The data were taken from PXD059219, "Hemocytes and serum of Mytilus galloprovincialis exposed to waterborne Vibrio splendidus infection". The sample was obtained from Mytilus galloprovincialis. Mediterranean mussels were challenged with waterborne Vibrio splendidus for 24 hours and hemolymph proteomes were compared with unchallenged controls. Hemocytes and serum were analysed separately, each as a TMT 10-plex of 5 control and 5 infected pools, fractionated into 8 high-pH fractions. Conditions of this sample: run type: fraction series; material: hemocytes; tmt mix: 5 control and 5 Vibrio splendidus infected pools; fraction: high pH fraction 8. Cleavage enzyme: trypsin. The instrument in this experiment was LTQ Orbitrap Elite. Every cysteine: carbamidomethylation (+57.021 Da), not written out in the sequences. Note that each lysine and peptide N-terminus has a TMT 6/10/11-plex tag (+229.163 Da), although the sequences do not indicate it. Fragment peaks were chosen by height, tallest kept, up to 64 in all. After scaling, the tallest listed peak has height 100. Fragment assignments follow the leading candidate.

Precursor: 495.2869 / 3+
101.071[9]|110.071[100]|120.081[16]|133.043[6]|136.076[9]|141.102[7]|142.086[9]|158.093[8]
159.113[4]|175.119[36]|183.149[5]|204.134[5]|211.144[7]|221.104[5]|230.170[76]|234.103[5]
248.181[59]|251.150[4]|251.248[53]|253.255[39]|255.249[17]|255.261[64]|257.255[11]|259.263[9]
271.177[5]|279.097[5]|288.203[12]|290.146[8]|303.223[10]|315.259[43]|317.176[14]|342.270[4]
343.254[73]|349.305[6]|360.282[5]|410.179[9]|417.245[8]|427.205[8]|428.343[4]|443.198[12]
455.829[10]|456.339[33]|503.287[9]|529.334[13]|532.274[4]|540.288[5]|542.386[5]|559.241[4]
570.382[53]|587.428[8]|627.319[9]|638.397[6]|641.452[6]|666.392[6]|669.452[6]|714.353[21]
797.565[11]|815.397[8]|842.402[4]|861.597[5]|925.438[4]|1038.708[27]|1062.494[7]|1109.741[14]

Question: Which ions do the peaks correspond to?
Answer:
175.119 y1
290.146 y2
427.205 y3
540.288 y4
627.319 y5
714.353 y6
815.397 y7
343.254 b1
456.339 b2
570.382 b3
669.452 b4
158.093 y1-NH3
410.179 y3-NH3
315.259 a1
428.343 a2
542.386 a3
641.452 a4
251.150 internal-LH
110.071 immonium H
230.170 intact tag

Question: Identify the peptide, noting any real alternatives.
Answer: IINVTSSLHDR
Chance of being right: 99%

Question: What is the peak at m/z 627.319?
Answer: The peak at m/z 627.319 comes from y5, that is, the last 5 residues (SLHDR), charge 1+.

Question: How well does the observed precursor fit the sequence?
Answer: The calculated value is m/z 495.2859, and the resulting error is +2.1 ppm.